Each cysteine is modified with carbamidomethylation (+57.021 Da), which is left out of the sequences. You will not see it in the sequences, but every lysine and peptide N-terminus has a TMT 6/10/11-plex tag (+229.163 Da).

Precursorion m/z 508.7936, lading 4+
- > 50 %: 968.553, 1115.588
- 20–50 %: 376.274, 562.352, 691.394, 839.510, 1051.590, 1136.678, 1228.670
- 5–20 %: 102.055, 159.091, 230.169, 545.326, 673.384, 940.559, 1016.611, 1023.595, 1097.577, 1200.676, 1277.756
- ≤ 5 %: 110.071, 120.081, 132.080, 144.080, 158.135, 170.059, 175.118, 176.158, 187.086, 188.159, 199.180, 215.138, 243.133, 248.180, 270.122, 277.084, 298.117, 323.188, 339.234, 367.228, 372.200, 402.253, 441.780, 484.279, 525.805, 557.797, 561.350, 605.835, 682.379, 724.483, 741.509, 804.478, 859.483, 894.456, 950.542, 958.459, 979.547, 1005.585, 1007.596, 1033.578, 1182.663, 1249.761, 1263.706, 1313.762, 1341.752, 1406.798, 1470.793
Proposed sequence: HKDEM[+15.9949]LLEWK
Confidence: confident
Next best: none in contention
Chemical formula: C84[13C]12H153N18[15N]3O24S
Calculated mass: 2031.1432 Da
Precursor error: +1.0 ppm
Share of listed intensity explained: 83%
Bonds covered: 9 of 9
Species: Nematostella vectensis
Order not fixed by the main ion series: none
Fragment assignments: 102.055 [immonium E] | 110.071 [immonium H] | 159.091 [immonium W] | 215.138 [int(LE-CO)] | 230.169 [tag ion] | 243.133 [int(LE)] | 277.084 [int(EM[+15.9949])] | 339.234 [a1] | 367.228 [b1] | 376.274 [y1] | 545.326 [y2-NH3] | 562.352 [y2] | 605.835 [b6-H2O++] | 673.384 [y3-H2O] | 691.394 [y3] | 724.483 [b2] | 804.478 [y4] | 839.510 [b3] | 940.559 [a4] | 950.542 [b4-H2O] | 968.553 [b4] | 1051.590 [b5-CH4SO] | 1097.577 [b5-H2O] | 1115.588 [b5] | 1200.676 [a6] | 1228.670 [b6] | 1277.756 [b7-CH4SO] | 1313.762 [a7] | 1341.752 [b7] | 1406.798 [b8-CH4SO] | 1470.793 [b8]

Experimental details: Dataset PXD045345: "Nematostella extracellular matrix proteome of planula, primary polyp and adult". Origin (species): Nematostella vectensis. Protease for the digest: trypsin. Instrument for these spectra: Q Exactive.